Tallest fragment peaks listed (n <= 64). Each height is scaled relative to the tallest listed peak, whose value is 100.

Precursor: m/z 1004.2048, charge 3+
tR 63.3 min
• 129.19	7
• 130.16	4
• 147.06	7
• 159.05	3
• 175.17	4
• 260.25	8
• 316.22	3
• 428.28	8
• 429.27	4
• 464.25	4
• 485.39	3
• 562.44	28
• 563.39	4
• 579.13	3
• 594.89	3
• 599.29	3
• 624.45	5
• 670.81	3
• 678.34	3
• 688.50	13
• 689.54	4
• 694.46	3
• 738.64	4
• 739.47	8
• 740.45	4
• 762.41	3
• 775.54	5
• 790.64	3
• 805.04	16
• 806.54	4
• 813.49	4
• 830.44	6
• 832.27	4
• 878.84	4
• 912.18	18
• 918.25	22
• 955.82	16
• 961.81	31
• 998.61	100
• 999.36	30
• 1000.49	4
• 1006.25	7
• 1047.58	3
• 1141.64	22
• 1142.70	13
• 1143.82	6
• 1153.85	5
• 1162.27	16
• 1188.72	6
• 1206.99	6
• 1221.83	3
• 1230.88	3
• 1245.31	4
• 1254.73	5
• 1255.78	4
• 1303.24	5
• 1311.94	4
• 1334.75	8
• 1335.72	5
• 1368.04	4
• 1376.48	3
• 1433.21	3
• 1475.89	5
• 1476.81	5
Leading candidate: LALWDRRPDTTAPLTDRQTDSVLELK
Chance of being right: 90%
Modifications: none
Precursor mass error: +1.4 ppm
Share of listed intensity explained: 52%
Cleavages seen: 7 of 25
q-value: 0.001
From protein: Conserved oligomeric Golgi complex subunit 3 (COG3, Q96JB2)
Organism: Homo sapiens
Order not shown by the fragments: L1-D5, R6-D9, T10-D16, R17-D20, S21-L23
Fragment assignments: 147.06 is y1 +K; 260.25 is y2 +L; 688.50 is y6; 1188.72 is y10; 594.89 is y10^2; 1206.99 is y21^2; 805.04 is y21^3; 599.29 is b5; 562.44 is b9^2; 912.18 is b16^2; 1162.27 is b20^2; 1311.94 is b23^2 +SVL; 1376.48 is b24^2 +E; 918.25 is b24^3; 955.82 is b25^3 +L; 129.19 is y1-H2O; 485.39 is y4-NH3; 1475.89 is b13-H2O; 998.61 is precursor-H2O^3; 159.05 is Imm-W; 689.54 is y6+i

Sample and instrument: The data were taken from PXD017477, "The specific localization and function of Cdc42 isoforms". Sampled organism(s): Homo sapiens. Sample conditions: strain: HEK; material: cell lysate; extract: GFP-Trap immunoprecipitation, on-bead trypsin/LysC digest; time: 2 days after transfection. enzyme=trypsin. Instrument and fragmentation method: Orbitrap Fusion, HCD. Expect fragment mass errors of up to 0.5 m/z.